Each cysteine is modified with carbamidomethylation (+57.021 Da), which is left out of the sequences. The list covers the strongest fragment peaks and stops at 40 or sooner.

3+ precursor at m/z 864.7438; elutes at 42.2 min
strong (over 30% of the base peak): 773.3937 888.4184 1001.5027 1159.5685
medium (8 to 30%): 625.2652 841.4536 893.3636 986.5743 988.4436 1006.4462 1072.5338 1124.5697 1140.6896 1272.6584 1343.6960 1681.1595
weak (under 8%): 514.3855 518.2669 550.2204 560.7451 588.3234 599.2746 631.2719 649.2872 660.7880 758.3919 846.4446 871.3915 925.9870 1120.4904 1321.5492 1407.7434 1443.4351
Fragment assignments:
* 773.3937 = y7
* 888.4184 = y8 +D
* 1001.5027 = y9 +L
* 1072.5338 = y10 +A
* 1159.5685 = y11 +S
* 1272.6584 = y12 +I
* 1343.6960 = y13 +A
* 550.2204 = b5
* 649.2872 = b6 +V
* 893.3636 = b8 +DE
* 1006.4462 = b9 +L
* 1120.4904 = b10 +N
* 871.3915 = y8-NH3
* 631.2719 = b6-H2O
* 988.4436 = b9-H2O
Top candidate: VTM(ox)SDVDELNEAISALDGQNLEGR
Estimated confidence: confident, 99%
Modifications: oxidation on M3 | Molecular formula: C105H174N30O44S | Theoretical neutral mass: 2591.2021 Da | Error: +2.9 ppm | Intensity explained: 72% | Neutral mass: 2591.210 Da | Specificity: one end was not made by the enzyme

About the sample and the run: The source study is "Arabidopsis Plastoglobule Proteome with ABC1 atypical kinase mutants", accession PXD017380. Material from Arabidopsis thaliana was analysed. Cleavage enzyme: trypsin. The data come from Q Exactive.